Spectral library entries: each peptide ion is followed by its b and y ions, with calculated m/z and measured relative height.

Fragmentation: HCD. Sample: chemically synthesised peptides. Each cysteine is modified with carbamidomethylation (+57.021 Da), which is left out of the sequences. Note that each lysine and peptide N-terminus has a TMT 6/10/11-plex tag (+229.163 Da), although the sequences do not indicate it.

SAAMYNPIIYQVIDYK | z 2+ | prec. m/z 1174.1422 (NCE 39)
mz 317.202 intens 25 <b1>
mz 376.276 intens 38 <y1>
mz 388.239 intens 43 <b2>
mz 459.276 intens 88 <b3>
mz 539.339 intens 100 <y2>
mz 590.317 intens 83 <b4>
mz 654.366 intens 28 <y3>
mz 753.380 intens 43 <b5>
mz 767.450 intens 21 <y4>
mz 866.518 intens 13 <y5>
mz 867.423 intens 81 <b6>
mz 964.476 intens 12 <b7>
mz 994.577 intens 9 <y6>
mz 1077.560 intens 20 <b8>
mz 1157.640 intens 17 <y7>
mz 1190.644 intens 11 <b9>
mz 1270.724 intens 9 <y8>
mz 1353.707 intens 2 <b10>
mz 1383.808 intens 1 <y9>
mz 1480.861 intens 8 <y10>
mz 1594.904 intens 2 <y11>

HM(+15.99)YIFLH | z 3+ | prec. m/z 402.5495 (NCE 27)
mz 156.077 intens 100 <y1>
mz 184.118 intens 18 <b1^2>
mz 257.636 intens 39 <b2^2>
mz 265.160 intens 1 <y4^2>
mz 269.161 intens 20 <y2>
mz 339.168 intens 35 <b3^2>
mz 346.692 intens 1 <y5^2>
mz 367.229 intens 77 <b1>
mz 395.710 intens 22 <b4^2>
mz 416.229 intens 32 <y3>
mz 420.210 intens 3 <y6^2>
mz 469.244 intens 5 <b5^2>
mz 514.265 intens 16 <b2>
mz 529.313 intens 25 <y4>
mz 677.328 intens 11 <b3>
mz 692.377 intens 13 <y5>
mz 790.412 intens 7 <b4>
mz 937.480 intens 6 <b5>

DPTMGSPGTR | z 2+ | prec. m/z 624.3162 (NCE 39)
mz 175.119 intens 27 <y1>
mz 259.140 intens 2 <y5^2>
mz 276.167 intens 1 <y2>
mz 345.197 intens 82 <b1>
mz 430.241 intens 10 <y4>
mz 442.250 intens 2 <b2>
mz 452.221 intens 3 <y9^2>
mz 517.273 intens 3 <y5>
mz 543.298 intens 7 <b3>
mz 574.294 intens 8 <y6>
mz 674.338 intens 6 <b4>
mz 705.335 intens 5 <y7>
mz 731.360 intens 9 <b5>
mz 806.383 intens 4 <y8>
mz 818.392 intens 23 <b6>
mz 903.435 intens 100 <y9>
mz 972.466 intens 3 <b8>
mz 1073.513 intens 3 <b9>

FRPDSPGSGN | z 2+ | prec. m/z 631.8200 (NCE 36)
mz 133.061 intens 12 <y1>
mz 190.082 intens 6 <y2>
mz 277.114 intens 3 <y3>
mz 334.136 intens 1 <y4>
mz 377.239 intens 3 <b1>
mz 416.729 intens 100 <b5^2>
mz 431.188 intens 22 <y5>
mz 465.256 intens 2 <b6^2>
mz 493.766 intens 7 <b7^2>
mz 518.221 intens 10 <y6>
mz 533.340 intens 4 <b2>
mz 537.282 intens 8 <b8^2>
mz 565.793 intens 14 <b9^2>
mz 730.300 intens 3 <y8>
mz 745.419 intens 27 <b4>
mz 832.451 intens 16 <b5>
mz 886.401 intens 3 <y9>
mz 986.526 intens 5 <b7>
mz 1073.558 intens 2 <b8>
mz 1130.579 intens 4 <b9>

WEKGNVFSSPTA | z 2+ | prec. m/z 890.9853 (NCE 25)
mz 191.103 intens 3 <y2>
mz 288.155 intens 45 <y3>
mz 375.187 intens 11 <y4>
mz 416.250 intens 3 <b1>
mz 462.219 intens 2 <y5>
mz 545.292 intens 5 <b2>
mz 586.845 intens 16 <b6^2>
mz 609.288 intens 3 <y6>
mz 660.379 intens 33 <b7^2>
mz 703.895 intens 34 <b8^2>
mz 747.411 intens 100 <b9^2>
mz 795.938 intens 2 <b10^2>
mz 846.461 intens 35 <b11^2>
mz 902.550 intens 2 <b3>
mz 959.571 intens 1 <b4>
mz 1073.614 intens 1 <b5>
mz 1172.683 intens 6 <b6>
mz 1236.679 intens 2 <y10>
mz 1319.751 intens 4 <b7>
mz 1365.721 intens 1 <y11>
mz 1406.783 intens 3 <b8>
mz 1493.815 intens 5 <b9>

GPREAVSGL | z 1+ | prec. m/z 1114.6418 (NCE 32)
mz 287.192 intens 51 <b1>
mz 540.346 intens 100 <b3>
mz 669.388 intens 79 <b4>
mz 740.425 intens 44 <b5>
mz 828.457 intens 66 <y8>
mz 839.494 intens 46 <b6>
mz 926.526 intens 26 <b7>
mz 983.547 intens 54 <b8>

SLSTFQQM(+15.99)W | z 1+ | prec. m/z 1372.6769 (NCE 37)
mz 205.097 intens 10 <y1>
mz 317.202 intens 67 <b1>
mz 352.133 intens 5 <y2>
mz 430.286 intens 63 <b2>
mz 517.318 intens 81 <b3>
mz 618.366 intens 100 <b4>
mz 765.434 intens 69 <b5>
mz 893.493 intens 91 <b6>
mz 1021.552 intens 45 <b7>

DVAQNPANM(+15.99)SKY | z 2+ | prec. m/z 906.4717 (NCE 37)
mz 345.197 intens 100 <b1>
mz 444.266 intens 64 <b2>
mz 515.303 intens 68 <b3>
mz 528.273 intens 1 <y7^2>
mz 539.339 intens 32 <y2>
mz 626.371 intens 32 <y3>
mz 643.361 intens 75 <b4>
mz 757.404 intens 89 <b5>
mz 773.406 intens 2 <y4>
mz 815.935 intens 2 <b11^2>
mz 854.457 intens 9 <b6>
mz 887.449 intens 4 <y5>
mz 925.494 intens 16 <b7>
mz 958.487 intens 1 <y6>
mz 1039.537 intens 13 <b8>
mz 1055.539 intens 10 <y7>
mz 1169.582 intens 3 <y8>
mz 1297.641 intens 1 <y9>
mz 1368.678 intens 2 <y10>

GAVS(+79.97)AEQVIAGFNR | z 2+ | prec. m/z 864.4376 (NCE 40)
mz 175.119 intens 61 <y1>
mz 287.192 intens 63 <b1>
mz 289.162 intens 12 <y2>
mz 358.229 intens 100 <b2>
mz 436.230 intens 6 <y3>
mz 457.297 intens 45 <b3>
mz 493.252 intens 26 <y4>
mz 564.289 intens 28 <y5>
mz 677.373 intens 21 <y6>
mz 776.441 intens 13 <y7>
mz 904.500 intens 23 <y8>
mz 952.434 intens 4 <b7>
mz 1033.542 intens 13 <y9>
mz 1104.580 intens 16 <y10>

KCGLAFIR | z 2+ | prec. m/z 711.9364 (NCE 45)
mz 175.119 intens 100 <y1>
mz 288.203 intens 10 <y2>
mz 435.271 intens 9 <y3>
mz 459.286 intens 61 <b4^2>
mz 494.804 intens 44 <b5^2>
mz 506.309 intens 9 <y4>
mz 568.339 intens 8 <b6^2>
mz 587.428 intens 18 <b1>
mz 624.881 intens 2 <b7^2>
mz 676.414 intens 13 <y6>
mz 747.459 intens 7 <b2>
mz 804.480 intens 27 <b3>
mz 836.445 intens 11 <y7>
mz 917.564 intens 23 <b4>
mz 988.601 intens 17 <b5>
mz 1135.670 intens 4 <b6>